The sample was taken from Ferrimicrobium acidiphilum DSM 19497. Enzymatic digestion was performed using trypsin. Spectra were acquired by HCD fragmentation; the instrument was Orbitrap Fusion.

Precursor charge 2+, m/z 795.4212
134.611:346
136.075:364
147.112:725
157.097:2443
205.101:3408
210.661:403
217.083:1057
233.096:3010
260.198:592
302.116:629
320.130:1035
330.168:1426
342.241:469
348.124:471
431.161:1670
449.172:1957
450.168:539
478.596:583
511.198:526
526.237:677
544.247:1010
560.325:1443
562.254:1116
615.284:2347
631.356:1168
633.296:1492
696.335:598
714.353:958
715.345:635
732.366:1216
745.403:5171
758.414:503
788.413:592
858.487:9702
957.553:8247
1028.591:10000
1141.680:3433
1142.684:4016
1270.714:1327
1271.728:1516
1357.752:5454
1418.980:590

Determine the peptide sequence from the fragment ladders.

Precursor m/z 795.4212 at 2+ works out to 1588.828 Da neutral mass.

The y series is read from the C-terminus and starts from water plus a proton (19.018):
y1 147.112: +128.094 = K
y2 260.198: +113.086 = L/I
y4 560.325: +300.127 = tentatively H + Y, or N + W, order unknown
y5 631.356: +71.031 = A
y6 745.403: +114.047 = N
y7 858.487: +113.084 = L/I
y8 957.553: +99.066 = V
y9 1028.591: +71.038 = A
y10 1141.680: +113.089 = L/I
y11 1270.714: +129.034 = E
y12 1357.752: +87.038 = S
Taking the last y ion from MH+ leaves 232.08 = tentatively M + T, order unknown

b ladder from the N-terminus, baseline proton = 1.007:
b2 233.096: +232.089 = tentatively M + T, order unknown
b3 320.130: +87.034 = S
b4 449.172: +129.042 = E
b5 562.254: +113.082 = L/I
b6 633.296: +71.042 = A
b7 732.366: +99.070 = V

These singly charged ions give only part of the sequence: (232.089 Da)SELAVLNA(300.127 Da)LK. Each L may be isoleucine.

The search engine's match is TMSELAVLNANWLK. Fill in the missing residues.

232.089 = TM (calculated 232.088)
300.127 = NW (calculated 300.122)
Whole peptide: calculated 1588.828 Da, measured 1588.828.

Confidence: high
Annotated peaks: 147.112 y1 +K | 260.198 y2 +L | 560.325 y4 +NW | 631.356 y5 +A | 745.403 y6 +N | 858.487 y7 +L | 957.553 y8 +V | 1028.591 y9 +A | 1141.680 y10 +L | 1270.714 y11 +E | 1357.752 y12 +S | 233.096 b2 +TM | 320.130 b3 +S | 449.172 b4 +E | 562.254 b5 +L | 633.296 b6 +A | 732.366 b7 +V | 302.116 b3-H2O | 431.161 b4-H2O | 544.247 b5-H2O | 615.284 b6-H2O | 714.353 b7-H2O | 205.101 a2 | 217.083 int(SE) | 330.168 int(SEL) | 348.124 int(MSE) | 1142.684 y10 isotope